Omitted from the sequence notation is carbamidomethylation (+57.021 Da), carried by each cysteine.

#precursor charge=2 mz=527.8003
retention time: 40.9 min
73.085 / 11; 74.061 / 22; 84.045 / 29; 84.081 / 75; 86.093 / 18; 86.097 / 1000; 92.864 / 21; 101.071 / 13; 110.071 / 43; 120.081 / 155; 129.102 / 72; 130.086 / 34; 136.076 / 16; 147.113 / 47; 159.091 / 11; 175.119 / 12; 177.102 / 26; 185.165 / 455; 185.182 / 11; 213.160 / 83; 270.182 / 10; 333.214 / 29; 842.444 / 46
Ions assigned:
y1 +K	147.113
y3 +SV	333.214
y8	842.444
b2 +LV	213.160
b3 +G	270.182
y1-H2O	129.102
y1-NH3	130.086
a2	185.165
immonium T	74.061
immonium K-NH3	84.081
immonium L/I	86.097
immonium F	120.081
Potential peptides:
- LVGFGTFSVK, probability 90%
Calculated mass: 1053.5859 Da
Backbone bonds with an ion: 4 of 9
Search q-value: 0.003
Observed mass: 1053.586 Da
Order not shown by the fragments: L1-V2, F4-F7, S8-V9

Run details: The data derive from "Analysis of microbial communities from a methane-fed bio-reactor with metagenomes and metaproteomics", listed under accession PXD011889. Microbial communities from a methane-fed bioreactor using selenate as the electron acceptor were studied to link community members to methane oxidation and selenate reduction. Metagenomes from biological replicates served as the protein database for metaproteomic detection of expressed proteins. Sample conditions: organism: bioreactor microbial community (Methylocystis, Pseudoxanthomonas, Meiothermus); treatment: methane with selenate as electron acceptor. Proteins were cut into peptides with trypsin. Spectra from Q Exactive Plus, fragmentation method HCD.